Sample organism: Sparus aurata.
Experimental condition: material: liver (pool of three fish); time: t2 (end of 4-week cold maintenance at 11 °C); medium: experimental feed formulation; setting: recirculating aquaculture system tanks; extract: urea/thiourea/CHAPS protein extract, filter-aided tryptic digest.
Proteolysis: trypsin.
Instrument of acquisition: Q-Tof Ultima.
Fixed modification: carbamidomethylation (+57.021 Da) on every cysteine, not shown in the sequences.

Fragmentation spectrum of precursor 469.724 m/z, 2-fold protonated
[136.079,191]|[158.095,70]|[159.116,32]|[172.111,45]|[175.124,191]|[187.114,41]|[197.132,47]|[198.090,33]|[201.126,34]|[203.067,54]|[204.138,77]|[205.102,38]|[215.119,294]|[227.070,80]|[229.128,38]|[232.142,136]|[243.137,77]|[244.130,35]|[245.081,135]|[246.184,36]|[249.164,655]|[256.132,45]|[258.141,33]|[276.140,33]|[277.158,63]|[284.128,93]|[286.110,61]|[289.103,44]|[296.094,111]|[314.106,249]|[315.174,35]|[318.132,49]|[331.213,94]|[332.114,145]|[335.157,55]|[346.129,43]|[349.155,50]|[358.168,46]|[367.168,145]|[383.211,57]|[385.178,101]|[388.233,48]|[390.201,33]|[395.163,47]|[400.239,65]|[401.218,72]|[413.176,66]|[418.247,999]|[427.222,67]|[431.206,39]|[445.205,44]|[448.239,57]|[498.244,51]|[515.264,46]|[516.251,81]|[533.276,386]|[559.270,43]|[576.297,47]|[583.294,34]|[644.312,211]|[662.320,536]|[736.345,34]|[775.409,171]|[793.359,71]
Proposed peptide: YLEDSVGR
Probability correct: 0.99
Chemical formula: C40H63N11O15; Share of listed intensity explained: 73%; Cleavages seen: 7 of 7; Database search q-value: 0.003; Taxon: Sparus aurata; Precursor neutral mass: 937.433 Da; Residues the ladder does not order: none
Peak assignments: 175.124 -> y1 | 232.142 -> y2 | 331.213 -> y3 | 418.247 -> y4 | 533.276 -> y5 | 662.320 -> y6 | 775.409 -> y7 | 277.158 -> b2 | 158.095 -> y1-NH3 | 215.119 -> y2-NH3 | 400.239 -> y4-H2O | 401.218 -> y4-NH3 | 515.264 -> y5-H2O | 516.251 -> y5-NH3 | 644.312 -> y6-H2O | 136.079 -> a1 | 249.164 -> a2 | 159.116 -> internal SV-CO | 187.114 -> internal SV | 203.067 -> internal DS | 227.070 -> internal ED-H2O | 243.137 -> internal LE | 244.130 -> internal SVG | 245.081 -> internal ED | 314.106 -> internal EDS-H2O | 332.114 -> internal EDS | 358.168 -> internal LED | 445.205 -> internal LEDS